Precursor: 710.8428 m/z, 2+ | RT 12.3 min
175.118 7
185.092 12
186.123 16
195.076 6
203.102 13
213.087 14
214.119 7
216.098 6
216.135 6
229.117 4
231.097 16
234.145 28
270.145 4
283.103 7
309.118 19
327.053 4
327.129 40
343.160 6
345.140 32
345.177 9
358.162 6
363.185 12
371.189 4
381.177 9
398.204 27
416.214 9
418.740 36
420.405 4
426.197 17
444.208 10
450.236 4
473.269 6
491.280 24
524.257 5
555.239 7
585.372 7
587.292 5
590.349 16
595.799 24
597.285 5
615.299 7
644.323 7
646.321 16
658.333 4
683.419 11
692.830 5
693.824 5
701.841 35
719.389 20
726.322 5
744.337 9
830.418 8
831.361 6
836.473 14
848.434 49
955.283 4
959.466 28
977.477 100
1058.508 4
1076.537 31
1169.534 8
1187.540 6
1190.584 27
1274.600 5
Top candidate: ETNVEEEVKESK
Assignment confidence: near certain
Formula: C58H97N15O26; Calculated monoisotopic mass: 1419.6729 Da; Precursor mass error: -1.3 ppm; Bonds covered: 10 of 11; Protein match: DNA ligase 1 (LOC107776760, A0A1S3YJN0); Location: 66-77; Observed mass: 1419.671 Da
Peak annotations: y2 at 234.145, y3 at 363.185, y4 at 491.280, y5 at 590.349, y6 at 719.389, y7 at 848.434, y8 at 977.477, y9 at 1076.537, y10 at 1190.584, y10++ at 595.799, y11++ at 646.321, b2 at 231.097, b3 at 345.140, b4 at 444.208, b9 at 1058.508, b10 at 1187.540, y2-H2O at 216.135, y3-H2O at 345.177, y4-H2O at 473.269, y7-H2O at 830.418, y8-H2O at 959.466, y11-NH3 at 1274.600, b2-H2O at 213.087, b3-H2O at 327.129, b4-H2O at 426.197, b5-H2O at 555.239, b10-H2O at 1169.534, a2 at 203.102, a4 at 416.214, precursor-H2O++ at 701.841, internal NV-CO at 186.123, internal NV at 214.119, internal TN at 216.098, internal VE at 229.117, internal NVE at 343.160, internal VEE at 358.162

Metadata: The sample was taken from Nicotiana benthamiana. Conditions of this sample: material: leaf; treatment: AZD-8055 (TOR inhibitor); dose: 10 µM. Peptides were produced with trypsin as the protease. Recorded with HCD fragmentation (instrument: Q Exactive).